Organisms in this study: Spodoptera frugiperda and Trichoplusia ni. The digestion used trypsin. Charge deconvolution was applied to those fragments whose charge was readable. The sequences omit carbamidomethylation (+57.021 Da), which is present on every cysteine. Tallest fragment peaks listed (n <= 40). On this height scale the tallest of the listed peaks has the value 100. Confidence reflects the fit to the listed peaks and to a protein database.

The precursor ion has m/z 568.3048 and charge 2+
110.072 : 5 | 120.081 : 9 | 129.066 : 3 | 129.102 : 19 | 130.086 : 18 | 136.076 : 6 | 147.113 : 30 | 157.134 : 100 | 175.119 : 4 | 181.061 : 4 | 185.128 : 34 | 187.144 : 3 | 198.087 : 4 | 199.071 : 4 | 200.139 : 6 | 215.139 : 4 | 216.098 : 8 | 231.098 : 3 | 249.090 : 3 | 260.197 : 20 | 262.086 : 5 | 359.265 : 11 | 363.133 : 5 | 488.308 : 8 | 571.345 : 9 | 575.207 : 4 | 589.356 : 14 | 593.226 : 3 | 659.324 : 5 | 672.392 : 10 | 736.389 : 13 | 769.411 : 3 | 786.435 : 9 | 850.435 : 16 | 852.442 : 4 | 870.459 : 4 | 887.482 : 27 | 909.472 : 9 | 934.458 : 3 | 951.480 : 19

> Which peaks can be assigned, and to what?
y1 +K at 147.113, y2 +L at 260.197, y3 +V at 359.265, y4 +E at 488.308, y5 +T at 589.356, y6 +M[Oxidation] at 736.389, y7 +N at 850.435, y8 +T at 951.480, b2 +AL at 185.128, y1-18 at 129.102, y1-17 at 130.086, y5-18 at 571.345, y6-64 at 672.392, y7-64 at 786.435, y8-64 at 887.482, y8-17 at 934.458, a2 at 157.134, int LT-28 at 187.144, int TN-18 at 198.087, int LT at 215.139, int TN at 216.098, int TE at 231.098, int M[Oxidation]T at 249.090, int NM[Oxidation] at 262.086, int TNM[Oxidation] at 363.133

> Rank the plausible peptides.
ALTNM[Oxidation]TEVLK
Est. probability: 99%
Alternatives: none

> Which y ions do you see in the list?
y1, y2, y3, y4, y5, y6, y7 and y8.